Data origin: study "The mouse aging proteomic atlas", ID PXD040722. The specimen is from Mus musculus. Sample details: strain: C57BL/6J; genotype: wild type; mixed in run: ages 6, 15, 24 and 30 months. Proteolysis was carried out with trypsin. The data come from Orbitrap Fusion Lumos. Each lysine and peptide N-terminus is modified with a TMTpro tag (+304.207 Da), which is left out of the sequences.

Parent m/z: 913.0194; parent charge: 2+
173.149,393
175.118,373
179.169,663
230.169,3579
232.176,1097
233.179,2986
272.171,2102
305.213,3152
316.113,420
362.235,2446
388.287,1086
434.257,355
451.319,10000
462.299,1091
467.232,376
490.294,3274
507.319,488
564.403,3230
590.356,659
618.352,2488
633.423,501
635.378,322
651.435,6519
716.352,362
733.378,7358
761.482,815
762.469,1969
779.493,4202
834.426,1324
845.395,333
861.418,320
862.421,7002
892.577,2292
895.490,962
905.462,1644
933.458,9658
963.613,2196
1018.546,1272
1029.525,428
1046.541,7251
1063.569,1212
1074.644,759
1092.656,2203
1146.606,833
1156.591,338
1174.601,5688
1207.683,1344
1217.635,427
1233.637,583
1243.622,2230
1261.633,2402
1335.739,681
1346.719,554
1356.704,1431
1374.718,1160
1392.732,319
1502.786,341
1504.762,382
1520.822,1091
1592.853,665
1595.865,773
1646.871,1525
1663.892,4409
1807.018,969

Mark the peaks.
intact tag: 305.213
DEA internal: 316.113
b1: 362.235
y1: 451.319
a2: 462.299
b2: 490.294
y2: 564.403
a3: 590.356
b3: 618.352
y3-H2O: 633.423
y3: 651.435
b4-NH3: 716.352
b4: 733.378
y4-H2O: 761.482
y4-NH3: 762.469
y4: 779.493
a5: 834.426
b5-NH3: 845.395
b5: 862.421
y5: 892.577
a6: 905.462
b6: 933.458
y6: 963.613
a7: 1018.546
b7: 1046.541
y7-H2O: 1074.644
y7: 1092.656
a8: 1146.606
b8-H2O: 1156.591
b8: 1174.601
y8: 1207.683
a9: 1233.637
b9-H2O: 1243.622
b9: 1261.633
y9: 1335.739
a10: 1346.719
b10-H2O: 1356.704
b10: 1374.718

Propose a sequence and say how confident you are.
GQQDEALQSLK
Probability correct: 0.99
Competing matches: none found

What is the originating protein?
Antiviral innate immune response effector IFIT1 (Ifit1, Q64282), residues 66 to 76 (shared; other genes: 1).